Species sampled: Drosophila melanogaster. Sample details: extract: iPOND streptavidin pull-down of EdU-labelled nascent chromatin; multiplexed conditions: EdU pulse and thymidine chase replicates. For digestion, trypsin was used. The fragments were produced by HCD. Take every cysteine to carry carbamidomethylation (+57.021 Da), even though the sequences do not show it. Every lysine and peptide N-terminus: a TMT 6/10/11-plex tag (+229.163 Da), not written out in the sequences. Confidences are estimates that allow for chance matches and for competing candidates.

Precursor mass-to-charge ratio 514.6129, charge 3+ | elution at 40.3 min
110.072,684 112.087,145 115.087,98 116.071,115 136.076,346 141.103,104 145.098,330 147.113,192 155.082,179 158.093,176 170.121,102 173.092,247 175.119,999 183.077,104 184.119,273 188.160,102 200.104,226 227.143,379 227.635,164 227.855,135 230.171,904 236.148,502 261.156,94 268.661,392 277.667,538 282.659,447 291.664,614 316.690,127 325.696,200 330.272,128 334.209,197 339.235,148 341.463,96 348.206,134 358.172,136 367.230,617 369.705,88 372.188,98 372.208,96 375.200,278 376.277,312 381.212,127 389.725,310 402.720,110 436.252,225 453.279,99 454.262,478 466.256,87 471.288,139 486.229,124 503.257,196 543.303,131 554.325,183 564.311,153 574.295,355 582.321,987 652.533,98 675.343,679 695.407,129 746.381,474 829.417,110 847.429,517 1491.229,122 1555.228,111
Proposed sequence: HSQLTATAQAER, firm
Mods: only the fixed ones | Monoisotopic mass: 1540.8161 Da | Mass error: +0.5 ppm | Explained intensity: 68% | Backbone bonds with an ion: 10 of 11 | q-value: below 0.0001 | Species: Drosophila melanogaster | Measured neutral mass: 1540.817 Da
Labelled peaks: 110.072 imm. H | 112.087 imm. R-NH3 | 145.098 TA-CO internal | 155.082 TA-H2O internal | 158.093 y1-NH3 | 173.092 TA internal | 175.119 y1 | 184.119 b1++ | 200.104 AQ internal | 227.635 b2++ | 230.171 tag ion | 282.659 b3-H2O++ | 291.664 b3++ | 339.235 a1 | 348.206 b4++ | 358.172 y3-NH3 | 367.230 b1 | 372.188 ATAQ internal | 375.200 y3 | 389.725 b5-H2O++ | 436.252 b2-H2O | 454.262 b2 | 486.229 y4-NH3 | 503.257 y4 | 554.325 a3 | 564.311 b3-H2O | 574.295 y5 | 582.321 b3 | 675.343 y6 | 695.407 b4 | 746.381 y7 | 829.417 y8-H2O | 847.429 y8